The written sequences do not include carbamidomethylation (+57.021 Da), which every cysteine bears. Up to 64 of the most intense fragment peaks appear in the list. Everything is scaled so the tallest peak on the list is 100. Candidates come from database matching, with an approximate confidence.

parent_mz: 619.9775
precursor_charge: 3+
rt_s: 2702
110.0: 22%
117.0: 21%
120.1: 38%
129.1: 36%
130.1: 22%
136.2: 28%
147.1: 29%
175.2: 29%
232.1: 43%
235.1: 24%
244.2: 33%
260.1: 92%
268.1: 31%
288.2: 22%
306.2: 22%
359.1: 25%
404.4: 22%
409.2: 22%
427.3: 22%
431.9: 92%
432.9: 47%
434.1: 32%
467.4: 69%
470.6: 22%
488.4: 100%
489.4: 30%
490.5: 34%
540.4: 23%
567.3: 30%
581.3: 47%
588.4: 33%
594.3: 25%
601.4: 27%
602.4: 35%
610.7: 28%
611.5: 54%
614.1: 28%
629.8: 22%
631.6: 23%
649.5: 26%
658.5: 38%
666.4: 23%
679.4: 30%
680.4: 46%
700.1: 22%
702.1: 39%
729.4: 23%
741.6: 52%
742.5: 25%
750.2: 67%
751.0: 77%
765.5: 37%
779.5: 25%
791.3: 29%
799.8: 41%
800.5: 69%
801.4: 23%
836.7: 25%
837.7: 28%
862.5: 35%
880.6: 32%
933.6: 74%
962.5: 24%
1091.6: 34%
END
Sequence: VCVPSHSGTPGVVFETGK
Match confidence: 0.99
Molecular formula: C81H128N22O26S; Calculated monoisotopic mass: 1856.9091 Da; Precursor error: +0.9 ppm; Share of listed intensity explained: 37%; Bonds covered: 10 of 17; Source protein: GAF domain-containing protein (TGME49_236510, S8G4T1); Residues: 729-746; Residues the ladder does not order: V1-C2, H6-S7, G8-T9, P10-G11, F14-G17
Fragment annotation: 110.0 imm(H) | 120.1 imm(F) | 129.1 y(1)-H2O | 147.1 y(1) | 232.1 a(2) | 260.1 b(2) | 288.2 y(3)-NH3 | 359.1 b(3) | 467.4 y(9)²⁺ | 540.4 b(11)²⁺ | 581.3 y(5) | 614.1 precursor-H2O³⁺ | 649.5 y(13)-H2O²⁺ | 658.5 y(13)²⁺ | 680.4 y(6) | 702.1 y(14)²⁺ | 750.2 y(15)²⁺ | 779.5 y(7) | 799.8 y(16)²⁺ | 933.6 y(9) | 1091.6 y(11)

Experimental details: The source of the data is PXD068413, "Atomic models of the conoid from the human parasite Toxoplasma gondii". In terms of species, the sample is from Toxoplasma gondii. Digestion enzyme: trypsin. Spectra from Orbitrap Eclipse. Fragment m/z values are accurate only to about 0.5.